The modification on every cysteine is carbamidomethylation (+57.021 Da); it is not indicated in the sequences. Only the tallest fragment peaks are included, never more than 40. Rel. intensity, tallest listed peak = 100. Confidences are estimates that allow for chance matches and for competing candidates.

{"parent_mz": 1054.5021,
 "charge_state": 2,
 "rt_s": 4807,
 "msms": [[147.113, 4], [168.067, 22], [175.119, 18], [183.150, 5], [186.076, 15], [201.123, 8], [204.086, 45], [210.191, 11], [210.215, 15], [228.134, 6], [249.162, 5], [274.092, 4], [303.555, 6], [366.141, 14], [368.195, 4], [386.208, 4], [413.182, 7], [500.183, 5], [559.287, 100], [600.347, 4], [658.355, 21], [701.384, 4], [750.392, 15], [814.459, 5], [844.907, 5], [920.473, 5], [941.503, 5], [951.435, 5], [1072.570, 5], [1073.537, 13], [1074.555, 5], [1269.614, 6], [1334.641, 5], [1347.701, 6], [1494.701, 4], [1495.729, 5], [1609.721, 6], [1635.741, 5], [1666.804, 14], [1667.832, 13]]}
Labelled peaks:
147.113	y1
368.195	b4-18
386.208	b4
413.182	internal PWE
559.287	y4
658.355	y5
920.473	y7
1334.641	y11
1494.701	y12
1609.721	y13
Top hit: LGQSLDCN(deam)AEVYVVPWEK - 80%

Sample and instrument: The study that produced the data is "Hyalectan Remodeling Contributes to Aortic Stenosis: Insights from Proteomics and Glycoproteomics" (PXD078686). Biological source: Homo sapiens. Human aortic valve leaflets from heart transplant donors (controls) and from patients with calcific aortic valve disease, the latter split into noncalcified and calcified regions, were profiled by extracellular matrix proteomics to study hyalectan remodelling. This dataset holds the guanidine hydrochloride (core matrisome) extracts. Recorded for this sample: material: aortic valve leaflet; extract: 4 M guanidine hydrochloride extract (core matrisome), deglycosylated. Cleavage enzyme: trypsin. Recorded with HCD fragmentation (instrument: Q Exactive HF).